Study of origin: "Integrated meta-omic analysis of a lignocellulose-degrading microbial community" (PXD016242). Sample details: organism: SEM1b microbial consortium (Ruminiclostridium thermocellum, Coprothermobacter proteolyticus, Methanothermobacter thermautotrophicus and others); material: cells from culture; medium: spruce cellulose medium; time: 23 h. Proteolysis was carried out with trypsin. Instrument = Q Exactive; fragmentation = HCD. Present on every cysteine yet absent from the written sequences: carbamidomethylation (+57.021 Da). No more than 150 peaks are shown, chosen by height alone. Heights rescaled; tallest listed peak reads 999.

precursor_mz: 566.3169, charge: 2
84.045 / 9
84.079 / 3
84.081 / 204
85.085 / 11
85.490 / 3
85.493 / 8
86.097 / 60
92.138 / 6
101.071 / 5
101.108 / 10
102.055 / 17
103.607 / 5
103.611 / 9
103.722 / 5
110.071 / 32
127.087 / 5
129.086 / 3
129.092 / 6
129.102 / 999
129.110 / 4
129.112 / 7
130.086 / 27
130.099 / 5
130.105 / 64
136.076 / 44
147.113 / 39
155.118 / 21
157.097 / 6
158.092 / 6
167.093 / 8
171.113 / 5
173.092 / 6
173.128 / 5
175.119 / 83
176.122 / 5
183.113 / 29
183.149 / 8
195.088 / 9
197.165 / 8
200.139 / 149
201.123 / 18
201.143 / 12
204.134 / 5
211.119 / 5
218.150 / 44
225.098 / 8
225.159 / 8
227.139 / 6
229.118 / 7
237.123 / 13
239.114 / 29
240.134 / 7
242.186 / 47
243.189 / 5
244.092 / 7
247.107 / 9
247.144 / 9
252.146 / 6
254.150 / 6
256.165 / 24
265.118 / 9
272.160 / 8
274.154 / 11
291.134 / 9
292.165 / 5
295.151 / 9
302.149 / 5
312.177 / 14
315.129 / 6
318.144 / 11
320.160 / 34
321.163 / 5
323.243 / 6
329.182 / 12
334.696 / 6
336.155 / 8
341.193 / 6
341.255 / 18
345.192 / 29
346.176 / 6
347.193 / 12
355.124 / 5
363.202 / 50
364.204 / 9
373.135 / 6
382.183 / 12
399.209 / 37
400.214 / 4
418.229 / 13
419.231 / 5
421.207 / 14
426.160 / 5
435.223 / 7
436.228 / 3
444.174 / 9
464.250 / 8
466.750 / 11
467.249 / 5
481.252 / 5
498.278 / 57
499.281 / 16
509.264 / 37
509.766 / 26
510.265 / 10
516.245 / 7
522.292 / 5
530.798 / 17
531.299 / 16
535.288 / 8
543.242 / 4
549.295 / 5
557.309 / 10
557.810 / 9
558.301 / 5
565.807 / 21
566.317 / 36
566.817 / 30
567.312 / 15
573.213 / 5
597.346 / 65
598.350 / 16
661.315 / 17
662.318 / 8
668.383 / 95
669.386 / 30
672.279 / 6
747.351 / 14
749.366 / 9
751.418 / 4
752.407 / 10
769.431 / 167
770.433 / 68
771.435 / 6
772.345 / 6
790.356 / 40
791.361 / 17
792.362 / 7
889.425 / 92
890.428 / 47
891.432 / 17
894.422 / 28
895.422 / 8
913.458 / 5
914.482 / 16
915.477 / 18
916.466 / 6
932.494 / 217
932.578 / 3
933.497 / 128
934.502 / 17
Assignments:
m/z 175.12: y1 +R
m/z 312.18: y2 +H
m/z 399.21: y3 +S
m/z 498.28: y4 +V
m/z 597.35: y5 +V
m/z 668.38: y6 +A
m/z 334.70: y6 2+
m/z 769.43: y7 +T
m/z 932.49: y8 +Y
m/z 466.75: y8 2+
m/z 530.80: y9 2+ +K
m/z 200.14: b2 +AK
m/z 363.20: b3 +Y
m/z 464.25: b4 +T
m/z 535.29: b5 +A
m/z 158.09: y1-NH3
m/z 295.15: y2-NH3
m/z 382.18: y3-NH3
m/z 481.25: y4-NH3
m/z 751.42: y7-H2O
m/z 752.41: y7-NH3
m/z 914.48: y8-H2O
m/z 183.11: b2-NH3
m/z 345.19: b3-H2O
m/z 346.18: b3-NH3
m/z 557.31: precursor-H2O 2+
m/z 566.32: precursor 2+
m/z 254.15: TAV-H2O internal
m/z 272.16: TAV internal
m/z 318.14: YTA-H2O internal
m/z 336.16: YTA internal
m/z 435.22: YTAV internal
m/z 84.08: Imm-K-NH3
m/z 101.11: Imm-K
m/z 110.07: Imm-H
m/z 129.11: Imm-R
m/z 136.08: Imm-Y
m/z 85.09: Imm-K-NH3 isotope
m/z 176.12: y1 isotope
m/z 201.14: b2 isotope
m/z 364.20: b3 isotope
m/z 400.21: y3 isotope
m/z 436.23: YTAV internal isotope
m/z 467.25: y8 2+ isotope
m/z 499.28: y4 isotope
m/z 531.30: y9 2+ isotope
m/z 557.81: precursor-H2O 2+ isotope
m/z 566.82: precursor 2+ isotope
m/z 598.35: y5 isotope
m/z 669.39: y6 isotope
m/z 770.43: y7 isotope
m/z 771.44: y7 2nd isotope
m/z 933.50: y8 isotope
m/z 934.50: y8 2nd isotope
Proposed sequence: AKYTAVVSHR (very high, 99%)
Monoisotopic mass: 1130.6196 Da
Mass error: -0.3 ppm
Intensity explained: 45%
Bond coverage: 9 of 9
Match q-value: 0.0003